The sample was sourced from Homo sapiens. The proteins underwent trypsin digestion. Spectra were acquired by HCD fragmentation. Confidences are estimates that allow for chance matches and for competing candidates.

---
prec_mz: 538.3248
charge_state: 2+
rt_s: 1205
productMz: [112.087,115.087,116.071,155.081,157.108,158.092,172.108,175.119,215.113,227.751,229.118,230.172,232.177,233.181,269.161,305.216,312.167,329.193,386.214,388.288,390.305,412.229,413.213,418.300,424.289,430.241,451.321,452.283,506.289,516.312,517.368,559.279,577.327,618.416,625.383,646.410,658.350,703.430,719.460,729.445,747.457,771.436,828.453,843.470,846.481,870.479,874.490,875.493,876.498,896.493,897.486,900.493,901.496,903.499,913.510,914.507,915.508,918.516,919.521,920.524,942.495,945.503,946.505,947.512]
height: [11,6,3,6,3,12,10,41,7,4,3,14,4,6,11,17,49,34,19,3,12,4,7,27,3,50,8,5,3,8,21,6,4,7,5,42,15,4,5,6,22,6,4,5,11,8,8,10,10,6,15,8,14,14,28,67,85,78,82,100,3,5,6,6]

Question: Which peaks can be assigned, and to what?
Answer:
175.119,y(1) +R
329.193,y(3) +PG
430.241,y(4) +T
559.279,y(5) +E
658.350,y(6) +V
418.300,b(1) +(tmtpro)-L
517.368,b(2) +V
646.410,b(3) +E
747.457,b(4) +T
157.108,y(1)-H2O
158.092,y(1)-NH3
215.113,y(2)-NH3
312.167,y(3)-NH3
412.229,y(4)-H2O
413.213,y(4)-NH3
729.445,b(4)-H2O
390.305,a(1)
618.416,a(3)
719.460,a(4)
112.087,immonium R-NH3
305.216,whole tag

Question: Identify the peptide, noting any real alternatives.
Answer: (tmtpro)-LVETPGR (almost certain, 98%)